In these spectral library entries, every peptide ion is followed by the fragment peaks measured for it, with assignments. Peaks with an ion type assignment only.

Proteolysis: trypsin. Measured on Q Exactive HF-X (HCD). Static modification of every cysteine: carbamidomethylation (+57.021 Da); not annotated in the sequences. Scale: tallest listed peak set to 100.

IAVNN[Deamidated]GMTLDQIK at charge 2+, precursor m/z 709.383
<pre>
104.054[4] "imm. M"
129.104[9] "y1-H2O"
130.088[7] "y1-NH3"
143.120[9] "internal AV-CO"
147.115[13] "y1"
157.136[34] "a2"
171.115[6] "internal AV"
185.131[100] "b2"
201.126[5] "internal LD-CO"
214.122[16] "internal VN"
229.122[4] "internal LD"
230.081[4] "internal NN[Deamidated]"
260.200[5] "y2"
284.201[15] "b3"
285.159[7] "internal AVN"
370.249[4] "y3-H2O"
371.235[4] "y3-NH3"
388.262[10] "y3"
503.291[17] "y4"
558.777[4] "y10-H2O^2"
567.782[20] "y10^2"
616.374[9] "y5"
617.312[6] "y11^2"
717.425[29] "y6"
848.471[13] "y7"
905.487[28] "y8"
1020.516[54] "y9"
1117.537[16] "y10-NH3"
1134.562[59] "y10"
1216.612[4] "y11-NH3"
1233.618[16] "y11"
1304.655[8] "y12"
</pre>
Probability correct: 99%

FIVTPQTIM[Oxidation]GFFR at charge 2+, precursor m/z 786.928
<pre>
101.073[6] "imm. Q"
120.082[51] "imm. F"
173.131[8] "internal VT-CO"
175.121[9] "y1"
185.167[16] "internal IV-CO"
187.147[6] "internal TI-CO"
201.126[30] "internal VT"
213.163[13] "internal IV"
215.144[6] "internal TI"
226.122[15] "internal PQ"
233.168[92] "a2"
261.163[100] "b2"
296.202[7] "internal IVT-H2O"
314.211[5] "internal IVT"
327.169[7] "internal TPQ"
360.233[27] "b3"
443.271[5] "b4-H2O"
461.284[15] "b4"
524.789[13] "y9-CH4SO^2"
526.283[7] "y4"
547.783[6] "y9-H2O^2"
556.789[72] "y9^2"
607.311[18] "y10^2"
673.322[8] "y5"
686.397[6] "b6"
887.459[17] "y7"
1015.516[9] "y8"
1048.573[59] "y9-CH4SO"
1112.568[91] "y9"
1149.617[15] "y10-CH4SO"
1213.616[27] "y10"
1248.685[12] "y11-CH4SO"
</pre>
Probability correct: 99%

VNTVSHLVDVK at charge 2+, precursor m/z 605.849
<pre>
129.104[68] "y1-H2O"
130.088[33] "y1-NH3"
147.115[74] "y1"
186.125[11] "a2"
197.094[10] "b2-NH3"
214.121[37] "b2"
246.184[100] "y2"
297.160[25] "b3-H2O"
315.171[27] "b3"
361.212[11] "y3"
499.293[14] "y9^2"
547.799[11] "y10-NH3^2"
556.318[17] "y10^2"
597.341[15] "p-NH3^2"
734.387[15] "b7-NH3"
751.421[11] "b7"
797.462[47] "y7"
997.581[28] "y9"
</pre>
Probability correct: 99%

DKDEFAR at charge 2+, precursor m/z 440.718
<pre>
102.057[3] "imm. E"
120.083[11] "imm. F"
158.094[4] "y1-NH3"
175.121[14] "y1"
226.122[37] "b2-H2O"
227.106[6] "b2-NH3"
229.133[3] "y2-NH3"
244.132[14] "b2"
245.080[4] "internal DE"
246.160[6] "y2"
341.150[4] "b3-H2O"
359.160[6] "b3"
374.690[10] "y6-NH3^2"
376.204[2] "y3-NH3"
383.204[21] "y6^2"
393.230[19] "y3"
431.712[9] "p-H2O^2"
432.208[10] "p-NH3^2"
504.262[4] "y4-H2O"
522.274[34] "y4"
619.290[3] "y5-H2O"
620.277[3] "y5-NH3"
637.302[100] "y5"
</pre>
Probability correct: 99%